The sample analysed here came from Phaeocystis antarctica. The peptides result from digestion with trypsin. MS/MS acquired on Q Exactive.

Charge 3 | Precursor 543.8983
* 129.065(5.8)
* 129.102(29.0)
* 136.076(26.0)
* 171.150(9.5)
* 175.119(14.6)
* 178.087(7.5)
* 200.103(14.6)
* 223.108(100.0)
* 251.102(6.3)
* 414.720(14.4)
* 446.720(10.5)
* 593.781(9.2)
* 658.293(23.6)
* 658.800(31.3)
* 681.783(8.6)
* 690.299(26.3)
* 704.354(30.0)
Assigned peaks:
y(1)	175.119
y(7)²⁺	446.720
y(11)²⁺	690.299
b(2)	251.102
y(7)-CH4SO²⁺	414.720
y(11)-CH4SO²⁺	658.293
y(11)-NH3²⁺	681.783
a(2)	223.108
Imm-Y	136.076
y(11)-CH4SO²⁺ 13C	658.800
Peptide matches:
1) SYENEDGERVEM(ox)R: fairly high
Modifications: oxidation on M12
Elemental formula: C64H100N20O28S
Precursor mass error: -0.4 ppm
Matched intensity: 71%
Backbone bonds with an ion: 3 of 12
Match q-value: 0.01
Protein: Uncharacterized protein (PANT1444_LOCUS2953, A0A7S0E296)
Location: 79-91
Neutral mass: 1628.673 Da
Order not shown by the fragments: S1-Y2, E3-D6, G7-M12